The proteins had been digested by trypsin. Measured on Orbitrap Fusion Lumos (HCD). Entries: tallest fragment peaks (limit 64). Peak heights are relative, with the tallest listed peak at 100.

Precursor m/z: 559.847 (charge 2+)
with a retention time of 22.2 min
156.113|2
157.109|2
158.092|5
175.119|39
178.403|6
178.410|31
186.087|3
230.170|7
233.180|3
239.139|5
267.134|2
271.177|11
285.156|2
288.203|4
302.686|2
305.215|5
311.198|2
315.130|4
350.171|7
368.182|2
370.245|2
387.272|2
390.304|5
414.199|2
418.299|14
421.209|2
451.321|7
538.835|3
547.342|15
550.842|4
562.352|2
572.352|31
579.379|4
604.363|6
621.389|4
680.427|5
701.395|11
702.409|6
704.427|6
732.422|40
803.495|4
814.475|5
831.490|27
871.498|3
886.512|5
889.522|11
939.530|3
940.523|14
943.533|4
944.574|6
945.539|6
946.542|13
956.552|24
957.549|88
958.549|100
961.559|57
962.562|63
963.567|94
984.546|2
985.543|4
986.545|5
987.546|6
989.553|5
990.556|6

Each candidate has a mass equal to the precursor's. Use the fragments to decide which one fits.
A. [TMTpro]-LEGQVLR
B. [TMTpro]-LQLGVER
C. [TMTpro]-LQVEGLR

A ([TMTpro]-LEGQVLR). How many b and y ions does each candidate match? 11 for A, 4 for B and 6 for C.

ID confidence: confident, 99%
Matched peaks: 732.42 b4, 175.12 y1, 572.35 y5, 831.49 b5, 547.34 b2, 418.30 b1, 701.40 y6, 271.18 y2-NH3, 944.57 b6, 604.36 b3, 704.43 a4, 158.09 y1-NH3, 390.30 a1, 305.22 intact tag, 803.50 a5, 288.20 y2, 550.84 p-H2O^2, 315.13 internal EGQ, 414.20 internal EGQV, 157.11 y1-H2O, 387.27 y3, 370.25 y3-NH3, 285.16 internal GQV